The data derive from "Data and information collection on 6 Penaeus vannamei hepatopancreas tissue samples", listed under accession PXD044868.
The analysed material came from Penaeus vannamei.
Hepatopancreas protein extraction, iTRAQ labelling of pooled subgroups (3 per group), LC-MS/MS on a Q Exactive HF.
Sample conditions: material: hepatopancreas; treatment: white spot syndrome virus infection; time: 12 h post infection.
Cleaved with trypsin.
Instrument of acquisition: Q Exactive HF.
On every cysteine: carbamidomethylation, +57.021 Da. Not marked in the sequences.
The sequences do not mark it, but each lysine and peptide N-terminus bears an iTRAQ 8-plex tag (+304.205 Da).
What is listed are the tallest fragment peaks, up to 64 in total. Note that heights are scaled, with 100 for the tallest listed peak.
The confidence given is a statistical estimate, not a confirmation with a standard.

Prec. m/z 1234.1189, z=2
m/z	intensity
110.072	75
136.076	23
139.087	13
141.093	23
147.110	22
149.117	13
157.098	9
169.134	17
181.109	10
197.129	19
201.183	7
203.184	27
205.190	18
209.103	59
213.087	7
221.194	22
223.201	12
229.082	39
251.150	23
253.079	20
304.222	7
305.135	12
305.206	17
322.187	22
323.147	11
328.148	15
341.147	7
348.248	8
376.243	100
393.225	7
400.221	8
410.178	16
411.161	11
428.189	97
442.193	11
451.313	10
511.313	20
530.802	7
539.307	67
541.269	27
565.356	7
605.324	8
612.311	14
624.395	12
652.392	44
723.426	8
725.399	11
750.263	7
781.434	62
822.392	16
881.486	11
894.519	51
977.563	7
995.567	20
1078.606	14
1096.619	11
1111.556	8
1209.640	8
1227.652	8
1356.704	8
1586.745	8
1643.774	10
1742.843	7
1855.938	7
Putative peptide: AYIEITTMEDDGVLAIHANS
Estimated confidence: almost certain
Calculated mass: 2466.2255 Da
Mass error: -0.9 ppm
Cleavages seen: 15 of 19
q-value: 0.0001
Neutral mass: 2466.223 Da
Ion assignments: 110.072 immonium H | 136.076 immonium Y | 157.098 int. GV | 181.109 int. HA-CO | 209.103 int. HA | 251.150 int. IH | 322.187 int. AIH | 323.147 int. HAN | 348.248 a1+ | 376.243 b1+ | 393.225 int. AIHA | 410.178 y4-H2O+ | 411.161 y4-NH3+ | 428.189 y4+ | 511.313 a2+ | 539.307 b2+ | 541.269 y5+ | 612.311 y6+ | 624.395 a3+ | 652.392 b3+ | 725.399 y7+ | 781.434 b4+ | 881.486 y9+ | 894.519 b5+ | 977.563 b6-H2O+ | 995.567 b6+ | 1078.606 b7-H2O+ | 1096.619 b7+ | 1111.556 y11+ | 1209.640 b8-H2O+ | 1227.652 b8+ | 1356.704 b9+ | 1586.745 b11+ | 1643.774 b12+ | 1742.843 b13+ | 1855.938 b14+